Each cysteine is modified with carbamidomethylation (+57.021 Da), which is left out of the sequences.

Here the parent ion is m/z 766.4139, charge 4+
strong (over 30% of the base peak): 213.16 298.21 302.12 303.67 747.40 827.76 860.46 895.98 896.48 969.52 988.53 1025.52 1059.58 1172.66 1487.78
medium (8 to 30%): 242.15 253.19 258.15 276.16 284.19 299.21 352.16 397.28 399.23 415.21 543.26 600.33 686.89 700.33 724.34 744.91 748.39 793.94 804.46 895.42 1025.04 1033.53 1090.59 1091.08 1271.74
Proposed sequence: AIIVADPGM(+15.99)LQFGFVDTVLAQLSLRDEK
Est. probability: 98%
Mass error: +3.5 ppm
Share of listed intensity explained: 70%
Cleavages seen: 14 of 27
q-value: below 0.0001
Precursor neutral mass: 3061.626 Da
Order not shown by the fragments: A1-I3, A5-L10, G13-F14, Q21-L22, S23-D26, E27-K28
Annotated peaks: 1059.58 = y9, 298.21 = b3, 1172.66 = y10, 969.52 = y17^2+, 896.48 = y16^2+ iso1, 988.53 = y8, 747.40 = y6, 302.12 = int(PGM(+15.99)), 895.98 = y16^2+, 213.16 = int(IV), 1487.78 = y13, 1025.04 = y18-17^2+, 1033.53 = y18^2+, 686.89 = y12^2+, 397.28 = b4, 258.15 = y2-18, 242.15 = int(LQ), 1271.74 = y11, 352.16 = int(FGF), 543.26 = int(PGM(+15.99)LQ), 276.16 = y2, 793.94 = y14^2+, 399.23 = int(IVAD), 284.19 = int(IVA)

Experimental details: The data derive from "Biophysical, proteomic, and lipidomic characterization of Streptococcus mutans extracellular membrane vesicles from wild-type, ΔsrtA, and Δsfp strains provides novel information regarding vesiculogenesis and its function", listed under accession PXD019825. Source organism: Streptococcus mutans serotype C. Sample conditions: material: cytoplasmic membrane; medium: Terleckyj defined medium; genotype: wild type. The sample was digested using trypsin. Spectra from Q Exactive HF.